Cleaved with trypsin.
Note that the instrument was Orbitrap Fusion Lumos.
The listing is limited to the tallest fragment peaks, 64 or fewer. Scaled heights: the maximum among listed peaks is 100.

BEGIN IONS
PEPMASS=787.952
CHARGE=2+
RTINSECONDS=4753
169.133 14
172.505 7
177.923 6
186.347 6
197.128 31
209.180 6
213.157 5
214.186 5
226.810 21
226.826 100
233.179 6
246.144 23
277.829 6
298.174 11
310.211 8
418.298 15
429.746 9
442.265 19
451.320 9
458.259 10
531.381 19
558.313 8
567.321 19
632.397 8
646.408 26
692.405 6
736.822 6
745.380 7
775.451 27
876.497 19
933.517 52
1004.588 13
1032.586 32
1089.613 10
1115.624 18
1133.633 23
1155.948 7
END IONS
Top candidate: [TMTpro]-LIDETGVTPVIN
Reliability: 99%
Calculated mass: 1573.8888 Da; Share of listed intensity explained: 56%; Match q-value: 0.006; Termini: one end was not made by the enzyme
Peak annotations: y2 246.144, y4 442.265, b1 418.298, b2 531.381, b3 646.408, b4 775.451, b5 876.497, b6 933.517, b7 1032.586, b8 1133.633, b8-H2O 1115.624, a7 1004.588, PV-CO internal 169.133, PV internal 197.128, VTP internal 298.174, PVI internal 310.211